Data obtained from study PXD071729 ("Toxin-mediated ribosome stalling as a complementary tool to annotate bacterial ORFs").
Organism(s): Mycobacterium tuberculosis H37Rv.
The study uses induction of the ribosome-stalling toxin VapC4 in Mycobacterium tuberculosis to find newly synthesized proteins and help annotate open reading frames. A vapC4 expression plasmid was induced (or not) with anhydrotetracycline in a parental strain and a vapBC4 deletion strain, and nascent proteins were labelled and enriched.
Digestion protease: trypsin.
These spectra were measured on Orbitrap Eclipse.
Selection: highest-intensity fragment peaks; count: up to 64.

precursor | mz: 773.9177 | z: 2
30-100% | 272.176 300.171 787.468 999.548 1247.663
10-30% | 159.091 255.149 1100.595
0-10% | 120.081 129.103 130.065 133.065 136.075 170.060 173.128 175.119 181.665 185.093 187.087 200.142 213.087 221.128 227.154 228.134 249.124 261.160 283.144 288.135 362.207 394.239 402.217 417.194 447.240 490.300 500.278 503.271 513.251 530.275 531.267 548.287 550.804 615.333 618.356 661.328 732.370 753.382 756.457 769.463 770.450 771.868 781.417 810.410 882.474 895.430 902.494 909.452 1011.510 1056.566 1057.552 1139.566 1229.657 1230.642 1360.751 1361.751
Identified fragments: 175.12 y1 +R, 490.30 y4 +TIT, 787.47 y7 +PSL, 394.24 y7++, 902.49 y8 +D, 999.55 y9 +P, 500.28 y9++, 1100.60 y10 +T, 550.80 y10++, 1247.66 y11 +F, 1360.75 y12 +L, 300.17 b2 +WL, 447.24 b3 +F, 548.29 b4 +T, 769.46 y7-H2O, 1229.66 y11-H2O, 1230.64 y11-NH3, 615.33 y11-H2O++, 530.28 b4-H2O, 272.18 a2, 185.09 int. PS, 213.09 int. PD, 221.13 int. FT-CO, 249.12 int. FT, 261.16 int. LF, 362.21 int. LFT, 120.08 imm F, 159.09 imm W, 1361.75 y12 13C
Shortlist:
* WLFTPDPSLTITR - 0.99
Mods: none; Molecular formula: C73H111N17O20; Calculated mass: 1545.8191 Da; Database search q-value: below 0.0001; Source protein: DNA-binding protein Rv2175c (Rv2175c, O53509); Residues: 101-113; Organism: Mycobacterium tuberculosis; Order not fixed by the main ion series: P7-L9, T10-T12